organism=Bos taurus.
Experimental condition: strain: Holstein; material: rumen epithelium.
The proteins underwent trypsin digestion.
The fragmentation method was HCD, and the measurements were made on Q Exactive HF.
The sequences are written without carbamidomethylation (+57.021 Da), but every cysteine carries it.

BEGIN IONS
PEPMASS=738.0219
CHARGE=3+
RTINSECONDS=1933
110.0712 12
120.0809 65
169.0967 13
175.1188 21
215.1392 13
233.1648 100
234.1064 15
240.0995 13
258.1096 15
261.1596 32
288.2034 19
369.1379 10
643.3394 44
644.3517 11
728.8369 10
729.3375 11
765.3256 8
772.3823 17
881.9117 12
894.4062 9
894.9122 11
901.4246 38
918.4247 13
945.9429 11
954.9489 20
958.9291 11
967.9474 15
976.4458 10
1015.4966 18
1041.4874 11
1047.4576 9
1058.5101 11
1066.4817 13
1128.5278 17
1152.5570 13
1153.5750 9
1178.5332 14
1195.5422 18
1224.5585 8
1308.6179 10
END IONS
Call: FLEQEEQLHR[Deamidated]EEPEELR (prob. 40%) or none of these (prob. 60%)
Fragment annotation:
mz,ion
233.16,a2
120.08,immonium F
643.34,y5
901.42,y7
261.16,b2
175.12,y1
288.20,y2
772.38,y6
258.11,internal-EQ
967.95,y15-NH3^2
1178.53,y9-NH3
240.10,internal-EQ-H2O
110.07,immonium H
1041.49,y8-NH3
1058.51,y8
976.45,y15^2